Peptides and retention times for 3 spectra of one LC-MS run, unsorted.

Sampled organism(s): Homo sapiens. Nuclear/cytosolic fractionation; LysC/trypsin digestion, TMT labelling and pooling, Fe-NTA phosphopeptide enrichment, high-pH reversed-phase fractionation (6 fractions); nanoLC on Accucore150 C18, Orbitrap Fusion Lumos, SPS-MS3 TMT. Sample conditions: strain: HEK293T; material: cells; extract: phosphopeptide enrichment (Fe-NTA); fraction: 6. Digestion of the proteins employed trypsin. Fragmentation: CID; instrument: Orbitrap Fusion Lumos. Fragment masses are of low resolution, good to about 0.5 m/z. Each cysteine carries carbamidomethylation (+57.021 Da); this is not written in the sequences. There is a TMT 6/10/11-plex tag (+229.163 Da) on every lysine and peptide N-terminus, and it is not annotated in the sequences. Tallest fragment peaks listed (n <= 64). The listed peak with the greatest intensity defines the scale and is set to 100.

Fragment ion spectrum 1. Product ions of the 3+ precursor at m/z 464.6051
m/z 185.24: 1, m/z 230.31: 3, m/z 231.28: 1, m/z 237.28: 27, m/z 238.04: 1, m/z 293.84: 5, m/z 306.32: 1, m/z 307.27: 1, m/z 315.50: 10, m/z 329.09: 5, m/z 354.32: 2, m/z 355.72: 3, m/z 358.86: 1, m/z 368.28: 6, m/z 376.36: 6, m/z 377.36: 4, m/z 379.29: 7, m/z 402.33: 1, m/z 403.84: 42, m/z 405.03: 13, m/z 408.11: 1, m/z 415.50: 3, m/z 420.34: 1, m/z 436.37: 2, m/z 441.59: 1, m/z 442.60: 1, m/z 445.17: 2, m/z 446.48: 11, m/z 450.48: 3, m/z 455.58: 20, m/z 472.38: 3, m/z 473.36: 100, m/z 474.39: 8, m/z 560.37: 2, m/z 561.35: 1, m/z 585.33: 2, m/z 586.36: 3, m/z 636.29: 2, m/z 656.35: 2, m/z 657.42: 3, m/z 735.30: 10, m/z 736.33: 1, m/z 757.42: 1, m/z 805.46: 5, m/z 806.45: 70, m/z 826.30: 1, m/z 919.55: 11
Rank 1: AS[Phospho]PAVALPK - near certain
Peak identities: 237.28 (y2^2+); 293.84 (y3^2+); 368.28 (b5^2+); 376.36 (y1); 403.84 (b6^2+); 473.36 (y2); 474.39 (y2 iso1); 586.36 (y3); 636.29 (b4); 657.42 (y4); 735.30 (b5); 736.33 (b5 iso1); 806.45 (b6); 919.55 (b7)
RT (min): 44.8

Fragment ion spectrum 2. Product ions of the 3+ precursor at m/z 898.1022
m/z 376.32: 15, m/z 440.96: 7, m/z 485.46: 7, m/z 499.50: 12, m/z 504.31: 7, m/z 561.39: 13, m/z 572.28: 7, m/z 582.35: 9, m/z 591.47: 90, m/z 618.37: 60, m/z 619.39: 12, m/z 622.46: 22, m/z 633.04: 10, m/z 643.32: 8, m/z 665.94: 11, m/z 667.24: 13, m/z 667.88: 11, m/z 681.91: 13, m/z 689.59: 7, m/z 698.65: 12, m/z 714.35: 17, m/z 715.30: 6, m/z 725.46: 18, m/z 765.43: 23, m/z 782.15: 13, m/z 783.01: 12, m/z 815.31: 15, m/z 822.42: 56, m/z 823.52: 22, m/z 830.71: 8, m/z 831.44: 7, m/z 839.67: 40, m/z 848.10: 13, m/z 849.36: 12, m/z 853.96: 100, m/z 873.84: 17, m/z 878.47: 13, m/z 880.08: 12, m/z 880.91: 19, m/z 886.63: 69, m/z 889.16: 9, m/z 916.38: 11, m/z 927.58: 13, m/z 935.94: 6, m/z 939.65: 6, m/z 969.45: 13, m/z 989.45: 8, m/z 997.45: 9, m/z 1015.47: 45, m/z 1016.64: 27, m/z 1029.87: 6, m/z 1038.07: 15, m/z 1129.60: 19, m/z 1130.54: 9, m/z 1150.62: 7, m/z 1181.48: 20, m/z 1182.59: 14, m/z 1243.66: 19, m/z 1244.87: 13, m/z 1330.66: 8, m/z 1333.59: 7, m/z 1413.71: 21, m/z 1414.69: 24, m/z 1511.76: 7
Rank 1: IGGDAATTVNNST[Phospho]PDFGFGGQK - near certain
Peak identities: 376.32 (y1); 485.46 (y7^2+); 504.31 (y2); 561.39 (y3); 572.28 (b4); 591.47 (y9^2+); 618.37 (y4); 619.39 (y4 iso1); 622.46 (b11^2+); 633.04 (y10-H3PO4^2+); 643.32 (b5); 665.94 (b12^2+); 681.91 (y10^2+); 714.35 (b6); 715.30 (b6 iso1); 725.46 (y11^2+); 765.43 (y5); 815.31 (b7); 822.42 (y6); 823.52 (y6 iso1); 839.67 (y13^2+); 880.08 (y14-H2O^2+); 889.16 (y14^2+); 916.38 (b8); 935.94 (b16^2+); 939.65 (y15^2+); 969.45 (y7); 997.45 (b9-H2O); 1015.47 (b9); 1016.64 (b9 iso1); 1038.07 (b18^2+); 1129.60 (b10); 1130.54 (b10 iso1); 1181.48 (y9); 1182.59 (y9 iso1); 1243.66 (b11); 1330.66 (b12); 1413.71 (b13-H3PO4); 1511.76 (b13)
RT (min): 67.0

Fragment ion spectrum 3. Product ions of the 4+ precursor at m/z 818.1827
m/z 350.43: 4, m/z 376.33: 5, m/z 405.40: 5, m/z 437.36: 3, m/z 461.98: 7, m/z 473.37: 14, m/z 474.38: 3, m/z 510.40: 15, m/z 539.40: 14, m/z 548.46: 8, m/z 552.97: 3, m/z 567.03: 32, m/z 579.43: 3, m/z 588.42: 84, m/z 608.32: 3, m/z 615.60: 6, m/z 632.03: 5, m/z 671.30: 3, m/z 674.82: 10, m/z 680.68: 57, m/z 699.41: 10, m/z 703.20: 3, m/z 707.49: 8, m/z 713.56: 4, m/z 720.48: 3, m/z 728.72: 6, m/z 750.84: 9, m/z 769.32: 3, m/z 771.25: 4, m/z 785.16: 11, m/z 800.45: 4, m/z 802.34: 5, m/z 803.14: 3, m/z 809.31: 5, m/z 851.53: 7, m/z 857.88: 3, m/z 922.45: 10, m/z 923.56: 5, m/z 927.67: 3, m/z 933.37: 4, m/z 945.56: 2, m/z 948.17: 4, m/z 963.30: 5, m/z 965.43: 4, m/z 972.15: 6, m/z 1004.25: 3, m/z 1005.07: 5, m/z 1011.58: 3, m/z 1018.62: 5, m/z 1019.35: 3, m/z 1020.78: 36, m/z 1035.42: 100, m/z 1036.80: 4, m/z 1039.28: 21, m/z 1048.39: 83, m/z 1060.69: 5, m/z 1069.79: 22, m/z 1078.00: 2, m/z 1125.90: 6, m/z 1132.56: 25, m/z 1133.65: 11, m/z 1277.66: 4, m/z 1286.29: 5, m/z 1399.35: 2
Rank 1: HLLTDLPLPPELPGGDLSPPDS[Phospho]PEPK - very likely; HLLTDLPLPPELPGGDLS[Phospho]PPDSPEPK - long shot
Peak identities, assuming the first: 376.33 (y1); 473.37 (y2); 474.38 (y2 iso1); 510.40 (b7^2+); 539.40 (y8-H3PO4^2+); 567.03 (b8^2+); 588.42 (y8^2+); 699.41 (y4); 785.16 (b12^2+); 802.34 (y14-H3PO4^2+); 809.31 (b5); 851.53 (y14^2+); 922.45 (b6); 948.17 (b16^2+); 972.15 (y17-H3PO4^2+); 1020.78 (y17^2+ or y18-H3PO4^2+); 1039.28 (b18-H2O^2+); 1048.39 (b18^2+); 1069.79 (y18^2+); 1132.56 (b8); 1133.65 (b8 iso1); 1277.66 (y10-H3PO4)
RT (min): 107.6